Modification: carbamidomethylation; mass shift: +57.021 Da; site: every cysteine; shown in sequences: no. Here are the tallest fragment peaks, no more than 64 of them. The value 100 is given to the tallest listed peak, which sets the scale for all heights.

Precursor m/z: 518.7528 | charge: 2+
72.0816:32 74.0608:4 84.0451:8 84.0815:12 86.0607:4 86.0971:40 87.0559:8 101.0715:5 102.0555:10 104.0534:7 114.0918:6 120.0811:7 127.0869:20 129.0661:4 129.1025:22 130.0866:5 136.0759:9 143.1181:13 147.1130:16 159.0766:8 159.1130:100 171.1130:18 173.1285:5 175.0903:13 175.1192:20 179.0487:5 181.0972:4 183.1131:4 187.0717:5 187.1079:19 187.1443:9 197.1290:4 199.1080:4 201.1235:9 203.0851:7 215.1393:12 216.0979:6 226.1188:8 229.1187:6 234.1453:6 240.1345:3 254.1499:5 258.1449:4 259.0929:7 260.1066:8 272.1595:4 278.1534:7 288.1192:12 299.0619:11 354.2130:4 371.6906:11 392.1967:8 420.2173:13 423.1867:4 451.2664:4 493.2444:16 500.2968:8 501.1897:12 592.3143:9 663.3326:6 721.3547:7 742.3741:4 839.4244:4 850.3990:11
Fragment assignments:
| m/z | ion |
|---|---|
| 147.1130 | y1 +K |
| 278.1534 | y2 +M |
| 392.1967 | y3 +N |
| 493.2444 | y4 +T |
| 592.3143 | y5 +V |
| 721.3547 | y6 +E |
| 850.3990 | y7 +E |
| 187.1079 | b2 +SV |
| 129.1025 | y1-H2O |
| 130.0866 | y1-NH3 |
| 159.1130 | a2 |
| 72.0816 | Imm-V |
| 74.0608 | Imm-T |
| 84.0451 | Imm-E-H2O |
| 84.0815 | Imm-K-NH3 |
| 87.0559 | Imm-N |
| 102.0555 | Imm-E |
| 104.0534 | Imm-M |
Candidates, best first: {"SVEEVTNMK": "99%"}
Modifications: none
Mass error: +0.4 ppm
Intensity explained: 44%
Backbone bonds with an ion: 7 of 8
Observed mass: 1035.491 Da
Termini: one end was not made by the enzyme

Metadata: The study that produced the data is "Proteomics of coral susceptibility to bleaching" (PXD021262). Experimental condition: organism: Montipora capitata; material: coral tissue and skeletal matrix. Digestion was done with trypsin. Spectra were acquired by HCD fragmentation; the instrument was Q Exactive.